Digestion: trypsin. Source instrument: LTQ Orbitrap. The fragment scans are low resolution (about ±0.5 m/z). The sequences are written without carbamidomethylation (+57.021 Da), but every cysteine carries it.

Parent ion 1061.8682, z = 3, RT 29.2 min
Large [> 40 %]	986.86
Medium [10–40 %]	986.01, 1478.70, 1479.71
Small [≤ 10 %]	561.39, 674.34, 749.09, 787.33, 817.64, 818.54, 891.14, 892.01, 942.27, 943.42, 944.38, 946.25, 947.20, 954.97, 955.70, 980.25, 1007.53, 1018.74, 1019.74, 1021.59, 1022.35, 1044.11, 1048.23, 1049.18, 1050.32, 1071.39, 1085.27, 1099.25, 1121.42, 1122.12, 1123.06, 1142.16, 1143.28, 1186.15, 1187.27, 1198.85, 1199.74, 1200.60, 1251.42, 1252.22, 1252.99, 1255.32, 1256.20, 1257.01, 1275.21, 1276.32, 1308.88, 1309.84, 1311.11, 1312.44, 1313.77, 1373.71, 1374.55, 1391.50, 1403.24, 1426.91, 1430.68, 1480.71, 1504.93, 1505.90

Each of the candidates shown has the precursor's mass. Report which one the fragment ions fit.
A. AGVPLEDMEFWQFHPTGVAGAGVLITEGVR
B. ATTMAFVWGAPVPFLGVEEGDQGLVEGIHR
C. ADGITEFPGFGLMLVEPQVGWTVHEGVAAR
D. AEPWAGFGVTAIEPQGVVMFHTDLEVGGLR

A fits best. In terms of matched b and y ions, the counts are 28 for A, 3 for B, 2 for C and 7 for D.

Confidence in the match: confident, 99%
What each peak is:
561.39,y(5)
674.34,y(6)
787.33,y(7)
749.09,y(16)²⁺
817.64,y(17)²⁺
891.14,y(18)²⁺
954.97,y(19)²⁺
1186.15,y(22)²⁺
1373.71,y(25)²⁺
1478.70,y(27)²⁺
986.01,y(27)³⁺
1021.59,b(18)²⁺
1479.71,y(16)-NH3
1048.23,y(20)²⁺ or b(19)-H2O²⁺
1480.71,y(16)-NH3 isotope